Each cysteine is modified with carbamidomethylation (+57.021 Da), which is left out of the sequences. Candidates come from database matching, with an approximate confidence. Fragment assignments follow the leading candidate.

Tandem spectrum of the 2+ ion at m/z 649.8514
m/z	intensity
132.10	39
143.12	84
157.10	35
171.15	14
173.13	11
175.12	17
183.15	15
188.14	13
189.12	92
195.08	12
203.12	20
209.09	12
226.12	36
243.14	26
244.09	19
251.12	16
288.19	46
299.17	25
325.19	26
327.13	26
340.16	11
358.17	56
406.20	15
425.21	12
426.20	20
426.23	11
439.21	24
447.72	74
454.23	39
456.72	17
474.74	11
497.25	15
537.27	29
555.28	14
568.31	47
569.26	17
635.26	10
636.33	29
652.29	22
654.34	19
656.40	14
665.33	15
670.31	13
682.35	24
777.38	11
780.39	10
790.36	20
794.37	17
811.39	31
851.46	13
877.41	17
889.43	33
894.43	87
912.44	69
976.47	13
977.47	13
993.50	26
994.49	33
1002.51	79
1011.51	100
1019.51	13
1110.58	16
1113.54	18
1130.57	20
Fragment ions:
y1 +L: 132.10
y2 +G: 189.12
y3 +V: 288.19
b2 +NK: 243.14
b3 +D: 358.17
b5 +PL: 568.31
b6 +N: 682.35
b7 +E: 811.39
b7++: 406.20
b8 +T: 912.44
b8++: 456.72
b9 +V: 1011.51
b10 +V: 1110.58
b2-NH3: 226.12
b3-H2O: 340.16
b6-NH3: 665.33
b7-NH3: 794.37
b8-H2O: 894.43
b8-H2O++: 447.72
b9-H2O: 993.50
b9-NH3: 994.49
b9-H2O++: 497.25
internal VG: 157.10
internal NE: 244.09
internal PLN: 325.19
internal PLNE: 454.23
internal PLNET: 555.28
internal PLNETV: 654.34
Rank 1: NKDPLNETVVGL
Confidence in the match: confident, 99%
Calculated monoisotopic mass: 1297.6878 Da; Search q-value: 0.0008; Neutral mass: 1297.688 Da; Cleavage: one end was not made by the enzyme

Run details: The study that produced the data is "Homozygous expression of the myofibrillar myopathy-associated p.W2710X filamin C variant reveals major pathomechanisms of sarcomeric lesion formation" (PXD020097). Species: Mus musculus. Sample details: material: soleus muscle fiber sarcoplasm, laser-microdissected; extract: tryptic digest. Peptides were produced with trypsin as the protease. Instrument of acquisition: Q Exactive.